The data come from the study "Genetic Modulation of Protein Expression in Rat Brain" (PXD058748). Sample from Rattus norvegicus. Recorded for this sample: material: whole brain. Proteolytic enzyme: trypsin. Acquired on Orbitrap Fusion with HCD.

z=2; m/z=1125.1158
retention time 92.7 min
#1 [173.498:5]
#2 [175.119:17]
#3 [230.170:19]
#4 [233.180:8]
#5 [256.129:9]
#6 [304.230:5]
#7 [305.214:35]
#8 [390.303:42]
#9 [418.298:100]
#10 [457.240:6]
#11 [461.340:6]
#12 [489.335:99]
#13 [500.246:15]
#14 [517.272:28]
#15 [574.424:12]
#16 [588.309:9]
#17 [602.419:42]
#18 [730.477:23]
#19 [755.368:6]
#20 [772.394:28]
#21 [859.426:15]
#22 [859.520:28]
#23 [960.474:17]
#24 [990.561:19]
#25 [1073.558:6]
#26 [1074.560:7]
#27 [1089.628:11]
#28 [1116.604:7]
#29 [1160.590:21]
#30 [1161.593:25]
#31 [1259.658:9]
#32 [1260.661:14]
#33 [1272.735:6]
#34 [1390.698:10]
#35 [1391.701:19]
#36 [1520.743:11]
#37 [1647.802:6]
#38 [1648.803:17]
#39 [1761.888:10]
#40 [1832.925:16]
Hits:
#1 (tmtpro)-LAIQEMVSLTSPSAPASSR (90%)
Modifications: a TMTpro tag on the N-terminus
Formula: C90[13C]7H166N24[15N]2O32S
Error: +5.0 ppm
Bond coverage: 14 of 18
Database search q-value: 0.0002
Measured neutral mass: 2248.217 Da
Order taken from the database: P12-S13, P15-S18
Fragment matches:
175.119,y(1)
517.272,y(5)
588.309,y(6)
772.394,y(8)
859.426,y(9)
960.474,y(10)
1073.558,y(11)
1160.590,y(12)
1259.658,y(13)
1390.698,y(14)
1647.802,y(16)
418.298,b(1)
489.335,b(2)
602.419,b(3)
730.477,b(4)
859.520,b(5)
990.561,b(6)
1089.628,b(7)
500.246,y(5)-NH3
755.368,y(8)-NH3
390.303,a(1)
461.340,a(2)
574.424,a(3)
1116.604,prec-NH3^2+
256.129,int PSA
305.214,intact tag
1074.560,y(11) 13C
1161.593,y(12) 13C
1260.661,y(13) 13C